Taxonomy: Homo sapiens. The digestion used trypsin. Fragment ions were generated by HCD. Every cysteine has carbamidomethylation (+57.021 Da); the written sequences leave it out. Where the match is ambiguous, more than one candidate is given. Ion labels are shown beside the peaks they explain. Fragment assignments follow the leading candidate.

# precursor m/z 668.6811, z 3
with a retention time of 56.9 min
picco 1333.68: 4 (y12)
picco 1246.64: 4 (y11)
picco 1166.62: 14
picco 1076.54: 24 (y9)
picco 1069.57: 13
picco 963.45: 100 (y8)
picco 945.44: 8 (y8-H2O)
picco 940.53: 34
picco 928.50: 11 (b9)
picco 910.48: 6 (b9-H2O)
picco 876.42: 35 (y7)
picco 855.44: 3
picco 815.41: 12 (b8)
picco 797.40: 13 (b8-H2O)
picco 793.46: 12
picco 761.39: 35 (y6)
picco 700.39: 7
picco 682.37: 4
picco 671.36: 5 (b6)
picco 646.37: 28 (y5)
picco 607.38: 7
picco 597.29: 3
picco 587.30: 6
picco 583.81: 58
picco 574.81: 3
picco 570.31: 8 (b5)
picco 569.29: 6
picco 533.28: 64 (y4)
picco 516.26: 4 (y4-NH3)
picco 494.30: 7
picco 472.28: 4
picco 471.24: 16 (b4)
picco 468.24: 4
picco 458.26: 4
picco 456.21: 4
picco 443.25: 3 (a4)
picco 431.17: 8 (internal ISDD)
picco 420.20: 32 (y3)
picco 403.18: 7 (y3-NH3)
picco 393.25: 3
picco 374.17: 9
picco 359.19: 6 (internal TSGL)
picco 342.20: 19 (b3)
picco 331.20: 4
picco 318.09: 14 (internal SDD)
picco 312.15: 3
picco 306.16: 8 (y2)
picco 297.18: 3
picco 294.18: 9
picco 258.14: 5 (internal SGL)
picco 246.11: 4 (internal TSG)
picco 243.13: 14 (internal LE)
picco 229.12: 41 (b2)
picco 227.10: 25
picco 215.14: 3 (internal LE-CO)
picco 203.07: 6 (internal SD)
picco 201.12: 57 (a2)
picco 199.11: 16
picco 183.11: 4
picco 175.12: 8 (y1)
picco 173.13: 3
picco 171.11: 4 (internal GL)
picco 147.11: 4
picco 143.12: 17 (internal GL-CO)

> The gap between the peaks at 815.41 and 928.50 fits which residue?
A gap of 113.09 fits leucine or isoleucine (L/I), residue mass 113.08.

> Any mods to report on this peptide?
None to report.

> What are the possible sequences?
DLLEVTSGLISDDIINMR - 0.99

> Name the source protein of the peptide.
Nuclear factor NF-kappa-B p105 subunit (NFKB1, P19838), residues 561 to 578.

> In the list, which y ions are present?
y1, y2, y3, y4, y5, y6, y7, y8, y9, y11 and y12.

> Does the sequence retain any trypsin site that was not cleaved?
No missed sites.